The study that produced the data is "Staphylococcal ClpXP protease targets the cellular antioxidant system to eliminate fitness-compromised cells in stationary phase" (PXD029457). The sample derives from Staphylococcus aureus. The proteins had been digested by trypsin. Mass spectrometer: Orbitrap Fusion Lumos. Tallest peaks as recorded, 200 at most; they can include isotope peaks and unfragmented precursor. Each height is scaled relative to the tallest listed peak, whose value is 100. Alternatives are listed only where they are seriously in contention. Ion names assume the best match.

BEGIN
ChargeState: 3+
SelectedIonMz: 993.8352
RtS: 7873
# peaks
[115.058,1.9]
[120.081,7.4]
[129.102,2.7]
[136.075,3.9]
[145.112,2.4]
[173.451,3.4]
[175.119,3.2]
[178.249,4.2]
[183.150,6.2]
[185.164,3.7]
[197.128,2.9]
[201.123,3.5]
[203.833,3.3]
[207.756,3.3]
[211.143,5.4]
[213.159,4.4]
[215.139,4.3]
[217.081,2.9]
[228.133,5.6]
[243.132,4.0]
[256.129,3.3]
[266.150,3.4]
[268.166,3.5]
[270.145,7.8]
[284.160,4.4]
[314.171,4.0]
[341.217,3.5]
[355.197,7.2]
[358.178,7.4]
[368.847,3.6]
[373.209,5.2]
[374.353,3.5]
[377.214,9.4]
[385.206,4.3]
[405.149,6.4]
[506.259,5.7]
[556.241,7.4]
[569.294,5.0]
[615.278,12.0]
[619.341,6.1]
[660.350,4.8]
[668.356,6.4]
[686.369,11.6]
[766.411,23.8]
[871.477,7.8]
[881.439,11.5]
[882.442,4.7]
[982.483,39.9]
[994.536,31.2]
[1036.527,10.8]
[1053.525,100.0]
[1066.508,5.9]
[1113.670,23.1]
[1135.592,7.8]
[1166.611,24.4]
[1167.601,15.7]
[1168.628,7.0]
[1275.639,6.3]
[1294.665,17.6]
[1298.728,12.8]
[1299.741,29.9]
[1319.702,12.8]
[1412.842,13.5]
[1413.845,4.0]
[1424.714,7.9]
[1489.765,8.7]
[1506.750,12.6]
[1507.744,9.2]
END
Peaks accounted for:
- y1, 175.119
- y3, 377.214
- y4, 506.259
- y5, 619.341
- y6, 766.411
- y7, 881.439
- y8, 982.483
- y9, 1053.525
- y10, 1166.611
- y11, 1294.665
- b2, 201.123
- b4, 373.209
- b7, 686.369
- y13-CH4SO, 1506.750
- b3-H2O, 284.160
- b4-H2O, 355.197
- b7-H2O, 668.356
- internal PI-CO, 183.150
- internal IV-CO, 185.164
- internal PI, 211.143
- internal IV, 213.159
- internal IE-CO, 215.139
- internal TD, 217.081
- internal IE, 243.132
- internal AIE, 314.171
- internal PIM[+15.9949], 358.178
- internal AIEA, 385.206
- internal PIM[+15.9949]EQ, 615.278
- immonium F, 120.081
- y7 isotope, 882.442
- y13-CH4SO isotope, 1507.744
Best hit: VTTAIEAIVDDAPIM[+15.9949]EQIATDFLETTR 99%
Modifications: oxidation on M15
Elemental formula: C129H211N31O47S
Calculated mass: 2978.4794 Da
Error: +1.5 ppm
Explained intensity: 56%
Cleavages seen: 13 of 26
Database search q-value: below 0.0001
Protein match: Glutamine--fructose-6-phosphate aminotransferase [isomerizing] (glmS, P64227)
Residues: 436-462
Protein's organism: Staphylococcus aureus